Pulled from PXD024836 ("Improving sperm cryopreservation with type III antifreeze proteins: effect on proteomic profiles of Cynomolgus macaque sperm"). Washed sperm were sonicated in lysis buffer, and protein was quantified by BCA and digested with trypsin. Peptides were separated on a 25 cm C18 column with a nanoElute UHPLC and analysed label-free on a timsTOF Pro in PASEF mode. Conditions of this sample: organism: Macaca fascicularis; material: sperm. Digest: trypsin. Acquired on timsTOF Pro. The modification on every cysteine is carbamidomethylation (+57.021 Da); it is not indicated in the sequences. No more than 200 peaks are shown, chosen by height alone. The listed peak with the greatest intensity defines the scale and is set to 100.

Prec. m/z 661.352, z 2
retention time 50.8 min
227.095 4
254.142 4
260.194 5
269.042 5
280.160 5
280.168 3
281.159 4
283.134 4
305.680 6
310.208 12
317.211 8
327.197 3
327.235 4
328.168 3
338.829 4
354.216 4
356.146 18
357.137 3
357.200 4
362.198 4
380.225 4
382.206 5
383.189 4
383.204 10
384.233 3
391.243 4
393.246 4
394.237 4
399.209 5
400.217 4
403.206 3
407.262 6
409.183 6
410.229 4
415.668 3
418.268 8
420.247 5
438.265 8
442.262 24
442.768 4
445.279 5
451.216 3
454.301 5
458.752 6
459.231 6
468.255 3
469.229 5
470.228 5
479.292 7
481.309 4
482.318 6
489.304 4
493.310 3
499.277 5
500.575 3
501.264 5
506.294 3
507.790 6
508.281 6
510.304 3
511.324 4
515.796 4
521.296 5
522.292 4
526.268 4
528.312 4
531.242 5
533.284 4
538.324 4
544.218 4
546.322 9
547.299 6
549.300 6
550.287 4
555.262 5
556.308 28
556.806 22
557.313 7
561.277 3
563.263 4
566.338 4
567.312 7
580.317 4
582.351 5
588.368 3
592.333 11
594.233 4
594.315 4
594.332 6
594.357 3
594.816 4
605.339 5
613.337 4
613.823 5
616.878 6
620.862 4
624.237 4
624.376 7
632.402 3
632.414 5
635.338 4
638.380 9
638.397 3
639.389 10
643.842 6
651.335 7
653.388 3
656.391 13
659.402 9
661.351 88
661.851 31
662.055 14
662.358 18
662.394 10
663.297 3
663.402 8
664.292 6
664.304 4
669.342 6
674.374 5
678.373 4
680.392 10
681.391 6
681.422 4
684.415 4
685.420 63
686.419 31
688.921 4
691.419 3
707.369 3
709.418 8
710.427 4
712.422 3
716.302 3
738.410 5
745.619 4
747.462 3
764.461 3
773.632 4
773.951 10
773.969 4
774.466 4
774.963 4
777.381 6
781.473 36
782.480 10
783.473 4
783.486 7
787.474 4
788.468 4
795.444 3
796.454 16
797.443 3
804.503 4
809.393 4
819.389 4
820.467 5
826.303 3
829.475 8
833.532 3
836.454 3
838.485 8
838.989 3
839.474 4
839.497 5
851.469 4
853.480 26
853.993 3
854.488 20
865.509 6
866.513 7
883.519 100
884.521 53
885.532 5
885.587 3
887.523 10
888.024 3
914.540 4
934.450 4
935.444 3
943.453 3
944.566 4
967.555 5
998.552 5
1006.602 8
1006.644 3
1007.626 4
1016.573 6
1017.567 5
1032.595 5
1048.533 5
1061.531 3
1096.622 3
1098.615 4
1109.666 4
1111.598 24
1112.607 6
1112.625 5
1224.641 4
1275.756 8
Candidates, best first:
- PEEIGHLTGLQK - 90%
Chemical formula: C58H96N16O19
Calculated monoisotopic mass: 1320.7038 Da
Explained intensity: 18%
Backbone bonds with an ion: 8 of 11
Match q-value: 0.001
Observed mass: 1320.689 Da
Ion assignments:
445.279 → y(4)+
546.322 → y(5)+
659.402 → y(6)+
796.454 → y(7)+
853.480 → y(8)+
1224.641 → y(11)+
356.146 → b(3)+
469.229 → b(4)+
663.297 → b(6)+
934.450 → b(9)+
528.312 → y(5)-H2O+
836.454 → y(8)-NH3+
451.216 → b(4)-H2O+
661.351 → parent++
661.851 → parent++ isotope
662.358 → parent++ 2nd isotope
854.488 → y(8)+ isotope